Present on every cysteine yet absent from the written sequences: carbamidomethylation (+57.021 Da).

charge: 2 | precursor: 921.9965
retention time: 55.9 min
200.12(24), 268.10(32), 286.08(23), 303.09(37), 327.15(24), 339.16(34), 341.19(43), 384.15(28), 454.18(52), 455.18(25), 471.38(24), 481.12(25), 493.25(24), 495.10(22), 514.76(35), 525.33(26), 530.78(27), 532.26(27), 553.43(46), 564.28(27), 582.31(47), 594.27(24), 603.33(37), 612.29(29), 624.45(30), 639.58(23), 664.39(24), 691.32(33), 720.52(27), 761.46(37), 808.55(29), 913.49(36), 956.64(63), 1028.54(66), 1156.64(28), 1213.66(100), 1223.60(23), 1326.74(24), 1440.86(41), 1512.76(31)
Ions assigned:
m/z 525.33: y5
m/z 582.31: y6
m/z 956.64: y10
m/z 1156.64: y12
m/z 1213.66: y13
m/z 1326.74: y14
m/z 1440.86: y15
m/z 564.28: y6-H2O
m/z 286.08: b3-H2O
m/z 612.29: b6-H2O
Top candidate: TTTVNIGSISTADGSALVK[+8.0142] (0.90)
PTMs: a heavy SILAC label on K19; Error: -2.2 ppm; Intensity explained: 30%; Bond coverage: 7 of 18; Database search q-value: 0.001; Protein match: Exosome complex component RRP43 (EXOSC8, Q96B26); Protein positions: 34-52; Neutral mass: 1841.978 Da; Order not fixed by the main ion series: T1-V4, S8-I9, S10-D13, S15-K19

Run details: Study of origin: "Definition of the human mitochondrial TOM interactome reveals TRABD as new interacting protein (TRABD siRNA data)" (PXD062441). Taxon: Homo sapiens. Sample details: strain: HEK293 Flp-In T-REx; material: whole cell lysate; medium: SILAC DMEM high glucose with 10% dialyzed FBS; time: 72 h after siRNA transfection; silac mix: TRABD siRNA versus non-targeting siRNA. Protease for the digest: trypsin. Spectra were acquired by HCD fragmentation; the instrument was Orbitrap Ascend. Expect fragment mass errors of up to 0.5 m/z.